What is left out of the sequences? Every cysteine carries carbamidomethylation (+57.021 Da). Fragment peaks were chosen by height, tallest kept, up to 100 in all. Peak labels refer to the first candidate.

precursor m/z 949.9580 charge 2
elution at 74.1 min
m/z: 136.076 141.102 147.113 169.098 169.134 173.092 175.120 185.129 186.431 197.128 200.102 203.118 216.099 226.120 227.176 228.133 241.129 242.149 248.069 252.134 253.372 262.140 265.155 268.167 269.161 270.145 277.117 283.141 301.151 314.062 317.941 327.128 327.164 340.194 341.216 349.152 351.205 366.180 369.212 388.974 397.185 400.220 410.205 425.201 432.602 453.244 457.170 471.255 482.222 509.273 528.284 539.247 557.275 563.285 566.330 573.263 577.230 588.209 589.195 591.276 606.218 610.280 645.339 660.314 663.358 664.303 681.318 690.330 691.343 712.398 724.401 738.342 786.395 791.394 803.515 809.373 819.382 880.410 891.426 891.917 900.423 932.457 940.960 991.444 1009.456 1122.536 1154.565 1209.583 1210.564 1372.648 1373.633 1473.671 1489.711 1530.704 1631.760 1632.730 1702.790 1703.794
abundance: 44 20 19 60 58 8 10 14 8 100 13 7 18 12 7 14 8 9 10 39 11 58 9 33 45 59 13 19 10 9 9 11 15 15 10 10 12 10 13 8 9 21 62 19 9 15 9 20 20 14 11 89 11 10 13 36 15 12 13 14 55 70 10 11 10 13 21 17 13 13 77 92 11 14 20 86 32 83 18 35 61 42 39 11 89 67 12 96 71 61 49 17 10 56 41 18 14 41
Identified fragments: b2 = 197.128 | y13 = 1209.583 | y8 = 738.342 | y5 = 539.247 | y11 = 1009.456 | y9 = 809.373 | y10 = 880.410 | y6 = 610.280 | y12 = 1122.536 | y19++ = 900.423 | y14 = 1372.648 | internal PA = 169.098 | internal PAT = 270.145 | a2 = 169.134 | y2 = 262.140 | y16 = 1530.704 | imm Y = 136.076 | y17 = 1631.760 | internal PAT-H2O = 252.134 | prec-H2O++ = 940.960 | y19-NH3++ = 891.917 | b3 = 268.167 | y7 = 681.318 | internal PA-CO = 141.102 | y4 = 482.222 | y3 = 425.201 | y1 = 147.113 | y19-H2O++ = 891.426 | y15 = 1473.671 | internal PATG = 327.164 | y18 = 1702.790 | internal PATGTY = 591.276 | b6-H2O = 509.273 | b4 = 369.212 | internal AAG = 200.102 | y7-NH3 = 664.303 | b4-H2O = 351.205 | y11-H2O = 991.444 | internal AGGY = 349.152 | a4 = 341.216 | internal AT = 173.092
Shortlist: {"VPATGTYSIEAAGAAGGYDK": "confident, 99%"}
Molecular formula: C83H127N21O30
Precursor error: -2.3 ppm
Matched intensity: 61%
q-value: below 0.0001
Protein's organism: Nematostella vectensis
Residues the ladder does not order: none

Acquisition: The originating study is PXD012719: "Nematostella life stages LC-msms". The sample material stems from Nematostella vectensis. Proteins were cut into peptides with trypsin. MS instrument: Q Exactive | fragmentation: HCD.